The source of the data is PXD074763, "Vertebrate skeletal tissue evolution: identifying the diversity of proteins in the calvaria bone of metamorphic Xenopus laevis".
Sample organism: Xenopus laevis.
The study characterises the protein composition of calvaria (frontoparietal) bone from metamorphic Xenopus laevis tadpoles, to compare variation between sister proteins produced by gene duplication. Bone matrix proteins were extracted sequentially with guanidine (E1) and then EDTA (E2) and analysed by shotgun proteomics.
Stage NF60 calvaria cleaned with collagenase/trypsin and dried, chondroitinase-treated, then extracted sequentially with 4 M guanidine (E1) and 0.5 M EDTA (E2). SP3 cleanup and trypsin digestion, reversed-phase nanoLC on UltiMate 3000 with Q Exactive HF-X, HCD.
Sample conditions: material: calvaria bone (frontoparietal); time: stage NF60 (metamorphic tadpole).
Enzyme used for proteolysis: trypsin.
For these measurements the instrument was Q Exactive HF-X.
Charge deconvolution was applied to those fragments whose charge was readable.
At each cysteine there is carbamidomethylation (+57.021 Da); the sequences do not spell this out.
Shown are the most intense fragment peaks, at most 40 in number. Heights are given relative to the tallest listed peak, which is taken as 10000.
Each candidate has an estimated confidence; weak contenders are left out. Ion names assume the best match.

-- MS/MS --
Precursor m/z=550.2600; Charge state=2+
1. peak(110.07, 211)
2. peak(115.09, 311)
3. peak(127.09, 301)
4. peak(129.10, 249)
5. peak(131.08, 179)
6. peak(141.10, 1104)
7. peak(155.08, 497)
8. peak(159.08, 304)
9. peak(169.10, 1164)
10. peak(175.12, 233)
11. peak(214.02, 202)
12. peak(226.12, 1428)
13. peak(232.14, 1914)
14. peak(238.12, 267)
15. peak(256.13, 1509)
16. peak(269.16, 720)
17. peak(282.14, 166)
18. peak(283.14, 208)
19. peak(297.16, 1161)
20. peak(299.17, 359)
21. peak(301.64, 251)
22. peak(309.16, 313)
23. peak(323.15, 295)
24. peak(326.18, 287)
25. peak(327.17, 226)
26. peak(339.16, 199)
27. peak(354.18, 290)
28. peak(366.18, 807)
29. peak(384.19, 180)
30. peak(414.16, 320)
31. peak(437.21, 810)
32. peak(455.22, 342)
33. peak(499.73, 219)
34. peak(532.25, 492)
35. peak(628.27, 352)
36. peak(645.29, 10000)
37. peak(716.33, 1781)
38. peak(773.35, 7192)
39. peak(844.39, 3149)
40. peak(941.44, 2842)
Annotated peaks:
175.12  y1 +R
232.14  y2 +G
532.25  y5 +GQD
645.29  y6 +P(+15.99)
323.15  y6^2+
716.33  y7 +A
773.35  y8 +G
844.39  y9 +A
941.44  y10 +P
499.73  y11^2+ +G
159.08  b2 +TG
256.13  b3 +P
327.17  b4 +A
384.19  b5 +G
455.22  b6 +A
628.27  y6-NH3
238.12  b3-H2O
309.16  b4-H2O
366.18  b5-H2O
437.21  b6-H2O
131.08  a2
299.17  a4
127.09  int(GP-CO)
141.10  int(PA-CO)
155.08  int(GP)
169.10  int(PA)
226.12  int(GPA)
283.14  int(GPAG)
297.16  int(PAGA)
414.16  int(P(+15.99)GQD)
Best match: TGPAGAP(+15.99)GQDGR
ID confidence: 90%
Chemical formula: C43H70N16O18
Theoretical neutral mass: 1098.5054 Da
Precursor error: +0.0 ppm
Bonds covered: 9 of 11
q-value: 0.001
Residues the ladder does not order: G8-D10